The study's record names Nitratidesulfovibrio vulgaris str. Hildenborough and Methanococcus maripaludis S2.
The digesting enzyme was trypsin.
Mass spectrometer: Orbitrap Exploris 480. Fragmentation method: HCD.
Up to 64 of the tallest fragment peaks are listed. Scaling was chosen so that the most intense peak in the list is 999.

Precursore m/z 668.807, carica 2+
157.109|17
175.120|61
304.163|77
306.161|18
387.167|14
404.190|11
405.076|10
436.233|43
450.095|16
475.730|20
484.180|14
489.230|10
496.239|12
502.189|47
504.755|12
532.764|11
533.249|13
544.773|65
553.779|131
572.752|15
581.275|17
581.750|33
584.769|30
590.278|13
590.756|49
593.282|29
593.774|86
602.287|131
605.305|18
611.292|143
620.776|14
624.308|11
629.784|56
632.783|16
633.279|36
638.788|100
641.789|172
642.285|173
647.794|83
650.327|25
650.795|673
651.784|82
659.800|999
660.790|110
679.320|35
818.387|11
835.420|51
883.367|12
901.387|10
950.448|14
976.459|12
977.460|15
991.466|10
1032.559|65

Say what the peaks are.
175.120 y1 +R, 436.233 y4 +GGF, 679.320 y7 +GGE, 835.420 y8 +R, 950.448 y9 +D, 475.730 y9^2+, 553.779 y10^2+ +R, 611.292 y11^2+ +D, 387.167 b3 +DDR, 502.189 b4 +D, 901.387 b8, 581.750 b11^2+ +GGF, 157.109 y1-H2O, 818.387 y8-NH3, 544.773 y10-H2O^2+, 602.287 y11-H2O^2+, 484.180 b4-H2O, 883.367 b8-H2O, 659.800 prec-H2O^2+

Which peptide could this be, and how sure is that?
{"DDRDRGGEGGFR": "99%"}

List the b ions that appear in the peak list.
b3, b4, b8 and b11.

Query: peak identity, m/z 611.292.
That's y11^2+ at m/z 611.292, in other words the last 11 residues (DRDRGGEGGFR), charge 2+.